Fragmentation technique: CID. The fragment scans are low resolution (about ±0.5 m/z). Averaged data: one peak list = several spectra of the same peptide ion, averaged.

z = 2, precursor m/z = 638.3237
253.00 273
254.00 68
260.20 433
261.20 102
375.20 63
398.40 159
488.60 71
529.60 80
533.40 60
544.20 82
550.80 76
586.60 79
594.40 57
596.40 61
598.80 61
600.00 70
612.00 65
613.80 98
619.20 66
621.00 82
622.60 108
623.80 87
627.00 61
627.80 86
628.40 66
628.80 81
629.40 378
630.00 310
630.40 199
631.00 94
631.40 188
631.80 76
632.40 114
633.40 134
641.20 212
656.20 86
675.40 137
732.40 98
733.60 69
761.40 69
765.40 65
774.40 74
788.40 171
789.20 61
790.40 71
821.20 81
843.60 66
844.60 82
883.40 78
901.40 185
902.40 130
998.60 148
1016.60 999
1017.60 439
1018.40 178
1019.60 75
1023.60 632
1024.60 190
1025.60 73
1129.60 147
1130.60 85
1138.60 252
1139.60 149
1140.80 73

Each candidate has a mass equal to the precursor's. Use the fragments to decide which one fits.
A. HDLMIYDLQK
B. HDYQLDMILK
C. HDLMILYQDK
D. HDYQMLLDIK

D. How many b and y ions match? 4 for A, 9 for B, 4 for C and 13 for D.

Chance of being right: 99%
Fragment assignments:
m/z 253.00: b2
m/z 260.20: y2
m/z 375.20: y3
m/z 544.20: b4
m/z 629.40: parent-H2O++
m/z 675.40: b5
m/z 732.40: y6
m/z 788.40: b6
m/z 843.60: y7-NH3
m/z 883.40: b7-H2O
m/z 901.40: b7
m/z 902.40: b7 isotope
m/z 1016.60: b8
m/z 1017.60: b8 isotope
m/z 1023.60: y8
m/z 1024.60: y8 isotope
m/z 1129.60: b9
m/z 1130.60: b9 isotope
m/z 1138.60: y9
m/z 1139.60: y9 isotope